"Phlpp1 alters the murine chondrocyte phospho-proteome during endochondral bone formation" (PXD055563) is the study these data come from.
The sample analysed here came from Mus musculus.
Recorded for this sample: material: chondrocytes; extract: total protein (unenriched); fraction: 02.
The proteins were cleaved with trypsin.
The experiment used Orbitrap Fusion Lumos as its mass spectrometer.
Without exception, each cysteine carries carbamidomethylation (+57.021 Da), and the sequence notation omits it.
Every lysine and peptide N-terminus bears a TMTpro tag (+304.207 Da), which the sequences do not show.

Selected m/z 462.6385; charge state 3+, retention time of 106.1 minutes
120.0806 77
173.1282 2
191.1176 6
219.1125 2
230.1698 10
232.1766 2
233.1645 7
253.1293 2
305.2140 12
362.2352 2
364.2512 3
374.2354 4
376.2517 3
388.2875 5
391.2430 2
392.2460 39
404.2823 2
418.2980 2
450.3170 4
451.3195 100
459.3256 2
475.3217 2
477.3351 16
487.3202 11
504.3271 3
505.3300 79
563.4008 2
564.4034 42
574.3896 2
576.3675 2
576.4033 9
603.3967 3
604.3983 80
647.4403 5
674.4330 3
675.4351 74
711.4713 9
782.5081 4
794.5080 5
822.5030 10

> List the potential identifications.
SIVAFLK (secure)

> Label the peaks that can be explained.
  451.3195 y1
  564.4034 y2
  711.4713 y3
  782.5081 y4
  392.2460 b1
  505.3300 b2
  604.3983 b3
  675.4351 b4
  822.5030 b5
  487.3202 b2-H2O
  364.2512 a1
  477.3351 a2
  576.4033 a3
  647.4403 a4
  794.5080 a5
  191.1176 int(AF-CO)
  219.1125 int(AF)
  120.0806 imm F
  305.2140 intact tag

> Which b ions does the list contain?
b1, b2, b3, b4 and b5.

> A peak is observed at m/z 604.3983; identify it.
The peak at m/z 604.3983 is b3: the first 3 residues (SIV), charge 1+.

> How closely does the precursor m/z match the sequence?
Calc. m/z 462.6386, error -0.2 ppm.

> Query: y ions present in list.
y1, y2, y3 and y4.